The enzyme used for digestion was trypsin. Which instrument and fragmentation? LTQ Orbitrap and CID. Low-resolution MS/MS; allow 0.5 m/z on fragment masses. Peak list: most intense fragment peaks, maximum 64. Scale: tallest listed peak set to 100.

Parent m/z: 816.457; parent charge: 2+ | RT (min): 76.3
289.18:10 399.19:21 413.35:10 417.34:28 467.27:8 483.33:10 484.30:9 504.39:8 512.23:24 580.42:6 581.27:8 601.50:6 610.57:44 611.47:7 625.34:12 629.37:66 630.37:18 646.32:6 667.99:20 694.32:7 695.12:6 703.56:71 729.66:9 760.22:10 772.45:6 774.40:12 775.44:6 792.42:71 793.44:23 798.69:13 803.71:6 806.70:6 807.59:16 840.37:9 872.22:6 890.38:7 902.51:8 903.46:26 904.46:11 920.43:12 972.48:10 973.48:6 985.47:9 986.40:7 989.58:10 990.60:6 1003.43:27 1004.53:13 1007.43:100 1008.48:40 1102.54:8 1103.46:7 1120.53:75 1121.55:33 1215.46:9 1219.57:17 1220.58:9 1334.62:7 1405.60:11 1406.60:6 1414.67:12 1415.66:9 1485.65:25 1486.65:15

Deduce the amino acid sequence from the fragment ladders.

From precursor m/z 816.457 and charge 2+, the neutral mass comes to 1630.899 Da.

Reading the y ions from the C-terminus, with water plus a proton (19.018) as the start:
y 289.18: +270.16 = a gap that may be N + R (this step gives no order)
y 417.34: +128.16 = K/Q
y 629.37: +212.03 = a gap that may be D + P, or L/I + V (this step gives no order)
y 792.42: +163.05 = Y
y 920.43: +128.01 = K/Q
y 1007.43: +87.00 = S
y 1120.53: +113.10 = L/I
y 1219.57: +99.04 = V
y 1334.62: +115.05 = D
y 1405.60: +70.98 = A
How far from the last y ion to MH+? 226.31 = a gap that may be E + P, or L/I + L/I (this step gives no order)

From the N-terminus, the b series, with one proton (1.007) as its origin:
b 413.35: +412.34 = residues not identified by this step
b 512.23: +98.88 = V
b 625.34: +113.11 = L/I
b 840.37: +215.03 = a gap that may be K/Q + S, or N + T (this step gives no order)
b 1003.43: +163.06 = Y
b 1215.46: +212.03 = a gap that may be D + P, or L/I + V (this step gives no order)
b 1414.67: +199.21 = a gap that may be A + K/Q (this step gives no order)
b 1485.65: +70.98 = A
The whole peptide (MH+ - H2O) lies 128.25 above the last b ion, matching K/Q

b 1414.67 plus y 289.18 differs from the neutral mass plus two protons by 70.94 = A

These singly charged ions give only part of the sequence: (226.31 Da)ADVLS(K/Q)Y(212.03 Da)(K/Q)AA(K/Q). L = Leu or Ile.

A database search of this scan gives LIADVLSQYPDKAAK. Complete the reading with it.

LI weighs 226.168, for the gap of 226.31.
PD weighs 212.080, for the gap of 212.03.
Its calculated mass is 1630.893 Da, and the precursor gives 1630.899.

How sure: secure, 99%
Ion assignments:
  289.18 y3
  399.19 y4-H2O
  413.35 b4
  417.34 y4
  504.39 y9^2
  512.23 b5
  601.50 y11-H2O^2
  610.57 y11^2
  625.34 b6
  629.37 y6
  630.37 y6 isotope
  667.99 y12^2
  694.32 b7-H2O
  703.56 y13^2
  774.40 y7-H2O
  775.44 y7-H2O isotope
  792.42 y7
  793.44 y7 isotope
  807.59 prec-H2O^2
  840.37 b8
  903.46 y8-NH3
  904.46 y8-NH3 isotope
  920.43 y8
  985.47 b9-H2O
  1003.43 b9
  1004.53 b9 isotope
  1007.43 y9
  1008.48 y9 isotope
  1102.54 y10-H2O
  1120.53 y10
  1121.55 y10 isotope
  1215.46 b11
  1219.57 y11
  1220.58 y11 isotope
  1334.62 y12
  1405.60 y13
  1406.60 y13 isotope
  1414.67 b13
  1415.66 b13 isotope
  1485.65 b14
  1486.65 b14 isotope